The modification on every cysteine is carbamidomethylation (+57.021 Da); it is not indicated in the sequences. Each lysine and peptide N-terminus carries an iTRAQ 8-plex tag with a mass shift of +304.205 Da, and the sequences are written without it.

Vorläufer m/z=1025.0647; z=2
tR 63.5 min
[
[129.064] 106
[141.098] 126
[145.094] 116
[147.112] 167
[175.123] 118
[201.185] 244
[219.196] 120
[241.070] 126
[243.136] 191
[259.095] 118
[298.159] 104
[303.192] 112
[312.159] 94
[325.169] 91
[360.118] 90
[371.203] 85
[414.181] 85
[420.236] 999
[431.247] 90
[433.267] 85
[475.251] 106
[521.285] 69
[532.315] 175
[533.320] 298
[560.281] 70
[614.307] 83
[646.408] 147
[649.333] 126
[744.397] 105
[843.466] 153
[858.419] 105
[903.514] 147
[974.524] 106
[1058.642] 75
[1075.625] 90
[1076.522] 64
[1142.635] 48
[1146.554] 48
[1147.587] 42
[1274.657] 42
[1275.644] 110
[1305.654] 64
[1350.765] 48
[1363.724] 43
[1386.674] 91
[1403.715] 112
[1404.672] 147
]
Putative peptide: DLIEQATMVALEQAGR
Probability correct: 99%
Modified residues: only the fixed ones | Formula: C80[13C]7H149N24[15N]O29S | Share of listed intensity explained: 38% | Cleavages seen: 9 of 15 | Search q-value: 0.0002 | Observed mass: 2048.115 Da | Residues the ladder does not order: A6-T7, A10-L11, E12-R16
Matched peaks: 420.24 b1, 533.32 b2, 560.28 y5, 646.41 b3, 744.40 y7, 843.47 y8, 903.51 b5, 974.52 y9, 1274.66 y12, 1386.67 y13-NH3, 1403.72 y13

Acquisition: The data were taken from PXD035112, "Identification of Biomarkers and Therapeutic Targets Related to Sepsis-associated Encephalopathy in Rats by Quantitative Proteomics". Biological source: Rattus norvegicus. Proteins were cut into peptides with trypsin. Tandem mass spectra were obtained on TripleTOF 5600.